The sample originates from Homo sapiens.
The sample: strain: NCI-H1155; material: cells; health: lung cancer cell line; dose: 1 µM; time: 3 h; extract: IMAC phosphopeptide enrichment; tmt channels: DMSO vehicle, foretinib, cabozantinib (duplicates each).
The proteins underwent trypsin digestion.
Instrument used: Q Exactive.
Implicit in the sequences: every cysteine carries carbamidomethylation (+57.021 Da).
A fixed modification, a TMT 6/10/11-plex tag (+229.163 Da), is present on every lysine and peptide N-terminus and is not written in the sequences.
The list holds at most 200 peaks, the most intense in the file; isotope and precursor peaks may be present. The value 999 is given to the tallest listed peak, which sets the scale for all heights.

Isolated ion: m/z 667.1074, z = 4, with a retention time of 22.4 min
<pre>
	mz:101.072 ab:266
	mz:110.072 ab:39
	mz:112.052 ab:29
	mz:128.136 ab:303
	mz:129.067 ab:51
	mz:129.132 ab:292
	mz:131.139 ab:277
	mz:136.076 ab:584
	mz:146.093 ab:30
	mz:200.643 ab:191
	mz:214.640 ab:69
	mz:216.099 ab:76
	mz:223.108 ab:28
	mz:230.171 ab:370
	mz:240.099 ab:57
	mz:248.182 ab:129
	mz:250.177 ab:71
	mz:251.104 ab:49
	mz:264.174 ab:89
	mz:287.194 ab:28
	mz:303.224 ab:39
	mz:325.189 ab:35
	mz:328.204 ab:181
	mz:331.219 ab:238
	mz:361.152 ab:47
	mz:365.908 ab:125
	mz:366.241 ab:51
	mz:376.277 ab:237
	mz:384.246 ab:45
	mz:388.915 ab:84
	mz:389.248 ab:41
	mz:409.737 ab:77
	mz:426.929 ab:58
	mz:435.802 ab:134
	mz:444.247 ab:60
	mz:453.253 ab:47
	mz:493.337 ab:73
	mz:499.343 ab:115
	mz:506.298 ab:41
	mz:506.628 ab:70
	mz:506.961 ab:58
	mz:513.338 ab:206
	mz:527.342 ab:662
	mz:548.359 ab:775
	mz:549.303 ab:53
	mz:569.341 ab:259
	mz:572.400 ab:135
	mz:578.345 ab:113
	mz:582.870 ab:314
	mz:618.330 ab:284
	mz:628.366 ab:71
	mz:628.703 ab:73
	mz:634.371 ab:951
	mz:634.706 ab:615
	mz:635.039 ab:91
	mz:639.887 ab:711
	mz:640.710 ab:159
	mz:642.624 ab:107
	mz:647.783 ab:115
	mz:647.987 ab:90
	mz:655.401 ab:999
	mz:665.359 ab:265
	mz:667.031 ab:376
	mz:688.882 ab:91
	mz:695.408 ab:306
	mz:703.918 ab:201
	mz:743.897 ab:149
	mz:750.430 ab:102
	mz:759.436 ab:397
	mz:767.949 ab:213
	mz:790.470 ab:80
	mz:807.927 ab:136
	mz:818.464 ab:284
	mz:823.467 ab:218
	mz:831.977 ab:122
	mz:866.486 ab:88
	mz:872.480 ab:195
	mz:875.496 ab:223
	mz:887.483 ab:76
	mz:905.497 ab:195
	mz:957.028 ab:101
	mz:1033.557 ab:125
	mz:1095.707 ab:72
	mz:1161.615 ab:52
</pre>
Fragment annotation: 376.277: y1 +K; 513.338: y2 +H; 435.802: y3 2+ +K; 1095.707: y5 +PQ; 548.359: y5 2+; 365.908: y5 3+; 688.882: y7 2+ +NS[+79.9663]; 331.219: b1 +T; 527.342: b3 +PV; 655.401: b4 +Q; 818.464: b5 +Y; 905.497: b6 +S; 1033.557: b7 +Q; 1161.615: b8 +Q; 582.870: y6-H3PO4 2+; 639.887: y7-H3PO4 2+; 703.918: y8-H3PO4 2+; 743.897: y8-H2O 2+; 767.949: y9-H3PO4 2+; 807.927: y9-H2O 2+; 831.977: y10-H3PO4 2+; 875.496: y11-H3PO4 2+; 957.028: y12-H3PO4 2+; 887.483: b6-H2O; 303.224: a1; 499.343: a3; 790.470: a5; 216.099: int. SQ; 223.108: int. YS-CO; 251.104: int. YS; 325.189: int. PVQ; 101.072: imm(Q); 110.072: imm(H); 136.076: imm(Y); 230.171: cleaved tag; 128.136: tag reporter; 129.132: tag reporter; 131.139: tag reporter; 366.241: y5 3+ 13C
Sequence: TPVQYSQQQNS[+79.9663]PQKHK (99%)
PTMs: phosphorylation on S11 | Molecular formula: C105[13C]12H189N29[15N]3O36P | Calculated mass: 2664.3993 Da | Precursor mass error: +0.4 ppm | Explained intensity: 57% | Bonds covered: 12 of 15 | From protein: Proliferation marker protein Ki-67 (MKI67, P46013) | Position in protein: 347-362 | Neutral mass: 2664.400 Da